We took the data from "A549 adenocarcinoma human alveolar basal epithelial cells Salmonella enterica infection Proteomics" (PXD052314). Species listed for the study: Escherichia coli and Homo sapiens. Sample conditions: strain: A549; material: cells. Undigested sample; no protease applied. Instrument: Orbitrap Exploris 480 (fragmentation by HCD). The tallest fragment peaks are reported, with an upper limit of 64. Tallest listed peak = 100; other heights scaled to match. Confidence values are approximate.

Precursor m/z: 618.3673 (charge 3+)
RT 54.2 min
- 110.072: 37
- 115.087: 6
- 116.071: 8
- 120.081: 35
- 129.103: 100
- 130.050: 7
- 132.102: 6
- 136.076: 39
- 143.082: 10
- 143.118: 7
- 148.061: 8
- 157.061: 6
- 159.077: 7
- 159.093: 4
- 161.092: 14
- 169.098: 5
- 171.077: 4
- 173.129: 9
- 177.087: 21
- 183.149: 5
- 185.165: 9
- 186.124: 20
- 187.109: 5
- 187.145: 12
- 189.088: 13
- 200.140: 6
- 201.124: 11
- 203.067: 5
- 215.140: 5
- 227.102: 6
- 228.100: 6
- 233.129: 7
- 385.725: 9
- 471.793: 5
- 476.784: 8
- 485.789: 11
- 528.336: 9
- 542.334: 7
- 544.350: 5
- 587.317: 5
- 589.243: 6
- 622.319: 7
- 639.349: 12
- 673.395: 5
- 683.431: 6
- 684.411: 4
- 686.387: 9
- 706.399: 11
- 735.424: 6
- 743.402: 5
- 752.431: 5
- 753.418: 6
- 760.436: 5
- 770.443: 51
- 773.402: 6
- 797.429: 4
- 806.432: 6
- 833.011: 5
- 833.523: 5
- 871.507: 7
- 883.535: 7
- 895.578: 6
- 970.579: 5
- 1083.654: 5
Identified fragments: 132.102 -> y1 +L, 544.350 -> y5, 673.395 -> y6 +E, 770.443 -> y7 +P, 385.725 -> y7(2+), 883.535 -> y8 +I, 833.011 -> y17(2+), 189.088 -> b2 +ST, 587.317 -> b7, 686.387 -> b8 +V, 743.402 -> b9 +G, 871.507 -> b10 +K, 970.579 -> b11 +V, 485.789 -> b11(2+), 1083.654 -> b12 +I, 542.334 -> b12(2+), 752.431 -> y7-18, 753.418 -> y7-17, 171.077 -> b2-18, 228.100 -> b3-18, 476.784 -> b11-18(2+), 760.436 -> b16-17(2+), 161.092 -> a2, 639.349 -> int(PELNGK)
Best hit: STGAAKAVGKVIPELNGKL
Match probability: 50%
Other possibilities: STGAAKAVGKVLPELNGKL (prob. 50%)
Mass alone cannot separate the I and L versions.